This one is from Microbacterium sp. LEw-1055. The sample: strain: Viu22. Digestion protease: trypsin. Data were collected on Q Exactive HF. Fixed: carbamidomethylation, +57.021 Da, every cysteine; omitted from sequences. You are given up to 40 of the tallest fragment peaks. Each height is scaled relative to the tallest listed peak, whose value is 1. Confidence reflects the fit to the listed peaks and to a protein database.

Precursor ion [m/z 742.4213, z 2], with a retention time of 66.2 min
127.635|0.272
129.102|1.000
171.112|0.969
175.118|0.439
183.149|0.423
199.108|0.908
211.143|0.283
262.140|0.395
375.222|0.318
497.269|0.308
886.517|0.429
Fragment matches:
262.14 → y2
375.22 → y3
886.52 → y8
199.11 → b2
497.27 → b5
129.10 → y1-H2O
171.11 → a2
183.15 → int. PL-CO
211.14 → int. PL
Peptide call: TPLNATPTTLVLDK, probability 45%; else TPINATPTTLVLDK, probability 45%
These differ only by I and L, which have the same mass.